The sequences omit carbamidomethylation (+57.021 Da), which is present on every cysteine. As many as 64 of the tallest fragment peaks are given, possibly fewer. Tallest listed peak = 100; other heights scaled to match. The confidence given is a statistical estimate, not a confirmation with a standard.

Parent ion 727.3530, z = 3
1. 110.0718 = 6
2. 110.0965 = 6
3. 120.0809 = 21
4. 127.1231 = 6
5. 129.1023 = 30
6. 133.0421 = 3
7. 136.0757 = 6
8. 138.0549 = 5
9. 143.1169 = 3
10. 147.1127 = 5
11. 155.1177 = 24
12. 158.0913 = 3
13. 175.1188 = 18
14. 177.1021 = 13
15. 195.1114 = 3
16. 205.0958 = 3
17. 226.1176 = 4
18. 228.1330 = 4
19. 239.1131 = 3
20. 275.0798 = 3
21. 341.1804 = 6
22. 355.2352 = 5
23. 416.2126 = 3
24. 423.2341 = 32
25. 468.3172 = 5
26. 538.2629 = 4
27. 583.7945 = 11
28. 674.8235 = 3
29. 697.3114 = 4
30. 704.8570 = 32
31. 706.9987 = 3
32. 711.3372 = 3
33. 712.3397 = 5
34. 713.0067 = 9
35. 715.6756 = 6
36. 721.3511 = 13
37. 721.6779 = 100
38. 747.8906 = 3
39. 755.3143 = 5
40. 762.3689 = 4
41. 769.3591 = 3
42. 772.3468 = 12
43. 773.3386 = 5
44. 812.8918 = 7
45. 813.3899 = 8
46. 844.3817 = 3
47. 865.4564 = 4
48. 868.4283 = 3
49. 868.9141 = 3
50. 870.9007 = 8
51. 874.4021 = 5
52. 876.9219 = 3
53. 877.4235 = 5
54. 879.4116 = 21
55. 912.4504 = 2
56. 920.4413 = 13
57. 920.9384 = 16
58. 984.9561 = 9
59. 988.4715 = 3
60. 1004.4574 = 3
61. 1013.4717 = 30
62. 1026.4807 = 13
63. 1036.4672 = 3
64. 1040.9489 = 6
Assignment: [+26.0157]-KGESQTDIEITREEDFTR
Posterior probability: 85%
Modifications: an acetaldehyde adduct on the N-terminus | Calculated monoisotopic mass: 2179.0393 Da | Precursor mass error: -1.0 ppm | Backbone bonds with an ion: 11 of 17 | Neutral mass: 2179.037 Da
Annotated peaks: 120.0809 (F immonium); 127.1231 (a1); 155.1177 (b1); 158.0913 (y1-17); 175.1188 (y1); 195.1114 (b2-17); 341.1804 (b3); 423.2341 (y3); 538.2629 (y4); 583.7945 (y9^2); 704.8570 (y11^2); 721.3511 (precursor-18^3); 721.6779 (precursor-17^3); 755.3143 (b7-17); 762.3689 (y12^2); 772.3468 (b7); 812.8918 (y13^2); 813.3899 (b14-17^2); 870.9007 (b15-17^2); 876.9219 (y14^2); 877.4235 (y14^2+i); 879.4116 (b15^2); 920.4413 (y15^2); 920.9384 (y15^2+i); 984.9561 (y16^2); 1004.4574 (y17-18^2); 1013.4717 (y17^2); 1036.4672 (y8-17)

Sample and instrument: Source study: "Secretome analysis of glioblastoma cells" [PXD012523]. Species sampled: Homo sapiens. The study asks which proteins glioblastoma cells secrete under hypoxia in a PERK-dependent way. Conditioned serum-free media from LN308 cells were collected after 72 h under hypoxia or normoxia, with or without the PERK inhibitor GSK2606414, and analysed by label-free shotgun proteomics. Sample conditions: strain: LN308 glioblastoma cell line; material: conditioned medium (secretome); medium: serum-free DMEM; extract: ethanol-precipitated proteins, tryptic digest. The proteins had been digested by trypsin. Mass spectrometer: Q Exactive. Fragmentation method: HCD.